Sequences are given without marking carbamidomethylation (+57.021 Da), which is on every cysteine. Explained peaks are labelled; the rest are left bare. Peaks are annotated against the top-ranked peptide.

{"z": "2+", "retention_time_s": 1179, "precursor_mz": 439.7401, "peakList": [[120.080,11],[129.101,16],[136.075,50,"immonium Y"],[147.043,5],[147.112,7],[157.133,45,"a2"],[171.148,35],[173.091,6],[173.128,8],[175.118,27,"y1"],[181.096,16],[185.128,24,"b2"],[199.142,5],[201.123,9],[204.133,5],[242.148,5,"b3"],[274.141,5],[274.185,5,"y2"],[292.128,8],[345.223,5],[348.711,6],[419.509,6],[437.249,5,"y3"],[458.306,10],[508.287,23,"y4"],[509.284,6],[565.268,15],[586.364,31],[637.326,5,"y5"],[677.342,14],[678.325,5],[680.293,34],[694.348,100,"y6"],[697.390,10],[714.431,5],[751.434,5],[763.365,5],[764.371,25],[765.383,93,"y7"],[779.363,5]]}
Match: IAGEAYVR [secure]
Modifications: none; Monoisotopic mass: 877.4658 Da; Precursor error: -0.1 ppm; Intensity explained: 54%; Backbone bonds with an ion: 7 of 7; Taxon: Caenorhabditis elegans; Observed mass: 877.466 Da; Stretches of unproven order: none

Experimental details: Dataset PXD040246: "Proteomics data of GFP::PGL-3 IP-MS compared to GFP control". Material from Caenorhabditis elegans was analysed. Recorded for this sample: material: embryos; treatment: heat stress (26 °C); extract: GFP-Trap immunoprecipitation. The proteins were cleaved with trypsin. How were the spectra acquired? On Orbitrap Exploris 480, using HCD.